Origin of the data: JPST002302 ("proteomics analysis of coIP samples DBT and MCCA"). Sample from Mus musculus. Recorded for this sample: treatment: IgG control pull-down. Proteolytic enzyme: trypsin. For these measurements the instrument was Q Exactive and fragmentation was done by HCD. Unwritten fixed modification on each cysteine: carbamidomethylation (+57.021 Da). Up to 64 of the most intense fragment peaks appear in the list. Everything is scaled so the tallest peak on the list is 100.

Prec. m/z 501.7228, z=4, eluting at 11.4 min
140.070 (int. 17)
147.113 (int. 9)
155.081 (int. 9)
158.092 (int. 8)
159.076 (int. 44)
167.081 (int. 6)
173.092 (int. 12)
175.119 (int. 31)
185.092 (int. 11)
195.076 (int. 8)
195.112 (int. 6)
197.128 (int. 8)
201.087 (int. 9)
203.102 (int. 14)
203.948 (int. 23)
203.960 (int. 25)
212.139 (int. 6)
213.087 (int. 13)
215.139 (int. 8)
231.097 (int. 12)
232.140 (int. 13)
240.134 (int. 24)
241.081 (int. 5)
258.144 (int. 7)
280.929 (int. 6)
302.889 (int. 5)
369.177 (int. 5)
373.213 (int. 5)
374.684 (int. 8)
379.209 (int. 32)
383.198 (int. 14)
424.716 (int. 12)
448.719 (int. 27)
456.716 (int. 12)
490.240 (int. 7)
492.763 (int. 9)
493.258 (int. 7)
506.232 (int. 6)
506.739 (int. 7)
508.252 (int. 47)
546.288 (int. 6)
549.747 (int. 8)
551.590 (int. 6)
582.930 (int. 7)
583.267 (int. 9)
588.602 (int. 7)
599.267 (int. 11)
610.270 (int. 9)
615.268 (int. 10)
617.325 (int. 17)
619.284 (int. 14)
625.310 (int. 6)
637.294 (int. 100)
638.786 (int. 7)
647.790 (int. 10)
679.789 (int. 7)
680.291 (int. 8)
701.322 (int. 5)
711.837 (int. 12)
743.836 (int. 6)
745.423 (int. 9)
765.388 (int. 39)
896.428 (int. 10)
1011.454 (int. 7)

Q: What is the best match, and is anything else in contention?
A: SAETEKEM[+15.9949]AN[+0.9840]MKEEFGR - very high

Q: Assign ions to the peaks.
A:
175.119	y1 +R
232.140	y2 +G
379.209	y3 +F
508.252	y4 +E
637.294	y5 +E
765.388	y6 +K
383.198	y6^2
896.428	y7 +M
448.719	y7^2
1011.454	y8 +N[+0.9840]
506.232	y8^2
615.268	y10^2 +M[+15.9949]A
679.789	y11^2 +E
743.836	y12^2 +K
159.076	b2 +SA
158.092	y1-NH3
490.240	y4-H2O
619.284	y5-H2O
374.684	y6-NH3^2
583.267	y10-CH4SO^2
647.790	y11-CH4SO^2
711.837	y12-CH4SO^2
173.092	int(AE-CO)
201.087	int(AE)
203.102	int(ET-CO)
213.087	int(ET-H2O)
231.097	int(ET)
240.134	int(EK-H2O)
258.144	int(EK)
506.739	y8^2 M+1
680.291	y11^2 M+1

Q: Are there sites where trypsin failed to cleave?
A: The missed-cleavage count is 2, with no cut after K6 and K12.

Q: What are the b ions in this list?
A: b2.

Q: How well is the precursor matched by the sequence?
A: Compared with the calculated m/z (501.7226), the error amounts to +0.4 ppm.

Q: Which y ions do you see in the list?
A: y1, y2, y3, y4, y5, y6, y7, y8, y10, y11 and y12.